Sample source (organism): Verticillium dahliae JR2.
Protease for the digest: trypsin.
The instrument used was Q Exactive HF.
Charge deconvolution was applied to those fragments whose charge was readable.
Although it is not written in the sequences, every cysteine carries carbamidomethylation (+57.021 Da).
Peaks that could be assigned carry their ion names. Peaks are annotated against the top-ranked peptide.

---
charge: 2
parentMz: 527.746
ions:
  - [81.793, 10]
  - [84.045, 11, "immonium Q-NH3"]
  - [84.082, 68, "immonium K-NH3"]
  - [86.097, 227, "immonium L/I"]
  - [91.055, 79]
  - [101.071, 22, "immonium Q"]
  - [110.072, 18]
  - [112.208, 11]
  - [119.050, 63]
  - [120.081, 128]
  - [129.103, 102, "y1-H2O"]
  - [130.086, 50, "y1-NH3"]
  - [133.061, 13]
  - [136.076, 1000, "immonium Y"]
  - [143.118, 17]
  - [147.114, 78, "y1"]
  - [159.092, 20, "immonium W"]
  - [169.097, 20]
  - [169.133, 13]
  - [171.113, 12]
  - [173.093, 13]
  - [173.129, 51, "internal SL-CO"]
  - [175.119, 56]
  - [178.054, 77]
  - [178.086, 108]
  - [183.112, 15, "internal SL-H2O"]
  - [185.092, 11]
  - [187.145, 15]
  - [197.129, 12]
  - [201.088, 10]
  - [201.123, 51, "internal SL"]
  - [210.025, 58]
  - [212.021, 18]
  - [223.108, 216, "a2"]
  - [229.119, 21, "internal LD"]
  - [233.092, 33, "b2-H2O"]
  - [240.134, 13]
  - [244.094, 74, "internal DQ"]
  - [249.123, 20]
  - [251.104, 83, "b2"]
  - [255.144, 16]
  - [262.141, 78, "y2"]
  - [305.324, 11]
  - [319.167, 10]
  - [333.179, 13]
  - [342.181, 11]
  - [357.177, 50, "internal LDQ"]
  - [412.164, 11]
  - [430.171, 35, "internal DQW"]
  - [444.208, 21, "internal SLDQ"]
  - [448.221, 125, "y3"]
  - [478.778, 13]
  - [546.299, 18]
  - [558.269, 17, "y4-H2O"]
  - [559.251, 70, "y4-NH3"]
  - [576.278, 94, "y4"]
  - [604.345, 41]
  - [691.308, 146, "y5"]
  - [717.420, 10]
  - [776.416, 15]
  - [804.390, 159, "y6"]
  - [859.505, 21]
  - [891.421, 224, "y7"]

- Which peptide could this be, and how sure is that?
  {"YSLDQWDK": "very high, 99%"}

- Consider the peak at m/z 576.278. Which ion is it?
  mz=576.278; ion=y4; description=the last 4 residues (QWDK), charge 1+

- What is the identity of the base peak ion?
  That's immonium Y at m/z 136.076, in other words the immonium ion of tyrosine.